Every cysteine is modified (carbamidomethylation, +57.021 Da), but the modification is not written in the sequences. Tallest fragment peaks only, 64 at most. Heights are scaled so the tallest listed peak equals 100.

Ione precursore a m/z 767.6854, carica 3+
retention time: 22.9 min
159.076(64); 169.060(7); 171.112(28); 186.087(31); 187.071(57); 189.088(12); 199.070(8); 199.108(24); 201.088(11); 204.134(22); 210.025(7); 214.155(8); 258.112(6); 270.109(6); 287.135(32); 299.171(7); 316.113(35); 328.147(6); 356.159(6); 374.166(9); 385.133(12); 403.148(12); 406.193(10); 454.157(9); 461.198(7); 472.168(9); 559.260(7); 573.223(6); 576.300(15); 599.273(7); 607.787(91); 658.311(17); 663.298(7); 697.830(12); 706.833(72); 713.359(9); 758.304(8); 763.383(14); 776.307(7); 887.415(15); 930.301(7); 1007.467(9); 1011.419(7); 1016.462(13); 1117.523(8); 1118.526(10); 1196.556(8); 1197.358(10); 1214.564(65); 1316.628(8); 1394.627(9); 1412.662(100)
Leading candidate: DAESSTGQIPTPTESSHGISDGK (prob. 0.99)
Modified residues: none
Theoretical neutral mass: 2300.0404 Da
Precursor error: -2.6 ppm
Explained intensity: 88%
Backbone bonds with an ion: 14 of 22
Fragment annotation: {"y14": 1412.662, "y12++": 607.787, "y14++": 706.833, "y12": 1214.564, "a2": 159.076, "b2": 187.071, "b3": 316.113, "TGQ internal": 287.135, "GQ internal": 186.087, "GI internal": 171.112, "PT internal": 199.108, "y2": 204.134, "y13++": 658.311, "y9": 887.415, "y6": 576.300, "y15++": 763.383, "y10": 1016.462, "ST internal": 189.088, "y14-H2O++": 697.830, "b4": 403.148, "b4-H2O": 385.133, "AE internal": 201.088, "y4": 406.193, "y11 M+1": 1118.526, "b5-H2O": 472.168, "y7": 713.359, "STGQ internal": 374.166, "y11": 1117.523, "b8-H2O": 758.304, "y12-H2O": 1196.556, "b8": 776.307, "y11++": 559.260, "b2-H2O": 169.060, "y12-NH3++": 599.273, "GQI internal": 299.171, "b6-H2O": 573.223}

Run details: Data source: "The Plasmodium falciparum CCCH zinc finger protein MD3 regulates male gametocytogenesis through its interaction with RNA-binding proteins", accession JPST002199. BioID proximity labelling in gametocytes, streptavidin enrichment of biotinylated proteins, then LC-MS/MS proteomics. Recorded for this sample: organism: Plasmodium falciparum. The proteins were cleaved with trypsin. Spectra were acquired by HCD fragmentation.